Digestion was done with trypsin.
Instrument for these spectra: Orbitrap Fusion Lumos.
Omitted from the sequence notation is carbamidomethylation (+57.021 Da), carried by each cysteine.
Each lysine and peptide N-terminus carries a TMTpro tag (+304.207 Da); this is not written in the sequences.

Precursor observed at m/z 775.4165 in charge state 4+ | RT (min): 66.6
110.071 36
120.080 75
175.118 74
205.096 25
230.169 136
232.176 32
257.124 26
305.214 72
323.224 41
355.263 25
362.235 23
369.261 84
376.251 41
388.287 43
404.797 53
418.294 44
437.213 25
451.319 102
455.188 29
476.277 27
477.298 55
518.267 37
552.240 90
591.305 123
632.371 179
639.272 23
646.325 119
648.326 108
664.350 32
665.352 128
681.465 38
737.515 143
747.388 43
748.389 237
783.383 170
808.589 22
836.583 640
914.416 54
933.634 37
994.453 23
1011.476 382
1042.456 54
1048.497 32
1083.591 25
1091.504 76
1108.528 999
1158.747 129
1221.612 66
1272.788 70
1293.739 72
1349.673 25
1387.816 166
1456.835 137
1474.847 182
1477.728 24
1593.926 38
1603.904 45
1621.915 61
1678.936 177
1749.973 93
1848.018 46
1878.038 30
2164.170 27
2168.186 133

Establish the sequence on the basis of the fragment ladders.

The neutral mass is 3097.637 Da for the 4+ precursor at m/z 775.4165.

y ladder as read from the C-terminus, with water plus a proton (19.018) as the base:
y1 175.118: +156.100 = R
y(n) 518.267: +343.149 = a stretch that the mass alone does not identify
y(n) 646.325: +128.058 = Q
y(n) 783.383: +137.058 = H
y(n) 914.416: +131.033 = M
y(n) 1011.476: +97.060 = P
y(n) 1108.528: +97.052 = P
y(n) 1221.612: +113.084 = L/I
y(n) 1349.673: +128.061 = Q
y(n) 1477.728: +128.055 = a gap consistent with Q, or A + G
The whole peptide (MH+) lies 1620.92 above the last y ion, matching a stretch that the mass alone does not identify

For the b series, read from the N-terminus and start from a proton (1.007):
b1 737.515: +736.508 = K(+304.21) with the terminal +304.21
b2 836.583: +99.068 = V
b3 933.634: +97.051 = P
b5 1158.747: +225.113 = a gap consistent with P + Q
b6 1272.788: +114.041 = N
b7 1387.816: +115.028 = D
b8 1474.847: +87.031 = S
b9 1621.915: +147.068 = F
b10 1678.936: +57.021 = G
b11 1749.973: +71.037 = A
b12 1878.038: +128.065 = Q

Sequence with mass gaps: KVP<gap 225.113>NDSFGAQLPPMHQ<gap 343.149>R. Each L may be isoleucine.

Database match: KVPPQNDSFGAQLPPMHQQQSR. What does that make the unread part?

- PQ: calculated 225.111, observed 225.113
- QQS: calculated 343.149, observed 343.149
Peptide mass: 3097.638 Da (calculated).

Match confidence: high, 99%
Matched peaks: imm. H at 110.071, imm. F at 120.080, y1 at 175.118, internal FG at 205.096, internal QQ at 257.124, whole tag at 305.214, b1²⁺ at 369.261, internal PPQN at 437.213, internal PQND at 455.188, y4 at 518.267, internal PPQND at 552.240, internal PPQNDS at 639.272, y5 at 646.325, b1 at 737.515, y6 at 783.383, a2 at 808.589, b2 at 836.583, y7 at 914.416, b3 at 933.634, y8-NH3 at 994.453, y8 at 1011.476, y9-NH3 at 1091.504, y9 at 1108.528, b5 at 1158.747, y10 at 1221.612, b6 at 1272.788, y11 at 1349.673, b7 at 1387.816, b8-H2O at 1456.835, b8 at 1474.847, y13 at 1477.728, a9 at 1593.926, b9-H2O at 1603.904, b9 at 1621.915, b10 at 1678.936, b11 at 1749.973, b12 at 1878.038, b15-NH3 at 2168.186